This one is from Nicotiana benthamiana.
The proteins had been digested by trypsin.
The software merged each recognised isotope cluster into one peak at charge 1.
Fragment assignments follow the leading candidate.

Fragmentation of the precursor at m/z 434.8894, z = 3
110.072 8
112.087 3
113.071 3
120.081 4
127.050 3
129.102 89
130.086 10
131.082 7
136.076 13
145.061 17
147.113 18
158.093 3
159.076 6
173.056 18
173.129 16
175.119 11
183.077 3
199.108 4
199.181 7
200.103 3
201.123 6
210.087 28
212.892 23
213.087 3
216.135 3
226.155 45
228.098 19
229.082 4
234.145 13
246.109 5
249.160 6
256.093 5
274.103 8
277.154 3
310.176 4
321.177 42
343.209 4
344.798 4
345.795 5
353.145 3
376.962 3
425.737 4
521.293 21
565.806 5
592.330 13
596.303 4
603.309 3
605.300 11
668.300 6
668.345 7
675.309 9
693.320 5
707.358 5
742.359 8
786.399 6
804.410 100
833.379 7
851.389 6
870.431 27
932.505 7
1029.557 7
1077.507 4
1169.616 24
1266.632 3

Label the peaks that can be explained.
129.102 (y1-H2O) | 130.086 (y1-NH3) | 131.082 (internal-GT-CO) | 145.061 (a2) | 147.113 (y1) | 159.076 (internal-GT) | 173.056 (b2) | 173.129 (internal-SI-CO) | 199.108 (internal-TP) | 201.123 (internal-SI) | 213.087 (internal-PD) | 216.135 (y2-H2O) | 226.155 (internal-PK) | 234.145 (y2) | 246.109 (a3) | 256.093 (b3-H2O) | 274.103 (b3) | 321.177 (y3) | 353.145 (b4-H2O) | 521.293 (y5) | 565.806 (y11^2) | 592.330 (y6) | 596.303 (b6) | 693.320 (b7-H2O) | 707.358 (y7) | 786.399 (y8-H2O) | 804.410 (y8) | 851.389 (b9-H2O) | 932.505 (y9) | 1029.557 (y10) | 1169.616 (y12-H2O)

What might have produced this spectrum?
{"N[Deamidated]GTPKPDASISSK": "98%"}

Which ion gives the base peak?
The ion at m/z 804.410 is y8, corresponding to the last 8 residues (PDASISSK), charge 1+.